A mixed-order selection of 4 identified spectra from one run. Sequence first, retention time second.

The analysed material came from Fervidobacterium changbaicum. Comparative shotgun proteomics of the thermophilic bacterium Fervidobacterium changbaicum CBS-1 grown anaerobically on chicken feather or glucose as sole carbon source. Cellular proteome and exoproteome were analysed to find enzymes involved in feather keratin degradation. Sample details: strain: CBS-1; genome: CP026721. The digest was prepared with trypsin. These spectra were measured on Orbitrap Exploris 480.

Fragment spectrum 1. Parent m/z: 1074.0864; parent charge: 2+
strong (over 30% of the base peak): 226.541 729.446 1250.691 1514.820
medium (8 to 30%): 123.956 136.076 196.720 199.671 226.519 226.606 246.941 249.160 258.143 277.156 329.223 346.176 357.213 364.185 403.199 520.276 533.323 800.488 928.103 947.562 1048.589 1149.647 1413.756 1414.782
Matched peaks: 136.076 (imm(Y)), 249.160 (a2), 258.143 (int SLG), 277.156 (b2), 346.176 (b3-H2O), 357.213 (int SLGV), 364.185 (b3), 533.323 (y5), 729.446 (y7), 800.488 (y8), 947.562 (y9), 1048.589 (y10), 1149.647 (y11), 1250.691 (y12), 1413.756 (y13), 1514.820 (y14)
Peptide matches:
#1 YISLGVTYTTTFAPVTLTAK 0.99
Retention time: 93.8 min

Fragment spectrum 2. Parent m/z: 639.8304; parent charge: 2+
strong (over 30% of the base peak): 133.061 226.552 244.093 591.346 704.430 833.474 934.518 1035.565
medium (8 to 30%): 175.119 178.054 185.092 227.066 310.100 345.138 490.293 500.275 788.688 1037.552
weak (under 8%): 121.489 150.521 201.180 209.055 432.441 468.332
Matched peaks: 175.119 (y1), 227.066 (b2-NH3), 244.093 (b2), 345.138 (b3), 490.293 (y4), 591.346 (y5), 704.430 (y6), 833.474 (y7), 934.518 (y8), 1035.565 (y9)
Peptide matches:
#1 DQTTEITTTLR 0.99
Retention time: 47.0 min

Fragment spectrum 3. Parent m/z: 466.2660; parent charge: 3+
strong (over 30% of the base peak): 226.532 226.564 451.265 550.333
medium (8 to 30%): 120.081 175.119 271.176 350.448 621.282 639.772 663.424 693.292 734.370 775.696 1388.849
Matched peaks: 120.081 (imm(F)), 175.119 (y1), 271.176 (y2-NH3), 451.265 (y3), 550.333 (y4), 621.282 (b5), 734.370 (b6)
Peptide matches:
#1 TDKFEILVYIR 0.99
Retention time: 76.2 min

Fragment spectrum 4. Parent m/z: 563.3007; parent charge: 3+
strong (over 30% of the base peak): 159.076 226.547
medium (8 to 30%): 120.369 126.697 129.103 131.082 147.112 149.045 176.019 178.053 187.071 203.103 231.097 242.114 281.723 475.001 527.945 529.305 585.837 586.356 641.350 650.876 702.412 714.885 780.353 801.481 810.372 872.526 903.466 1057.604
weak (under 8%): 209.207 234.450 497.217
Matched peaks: 129.103 (y1-H2O), 131.082 (a2), 147.112 (y1), 159.076 (b2), 242.114 (b3-H2O), 529.305 (y10(2+)), 585.837 (y11(2+)), 641.350 (y12-H2O(2+)), 702.412 (y6), 714.885 (y13(2+)), 801.481 (y7), 872.526 (y8), 1057.604 (y10)
Peptide matches:
#1 ASTEELNAAVKDLQAK 0.99
Retention time: 52.5 min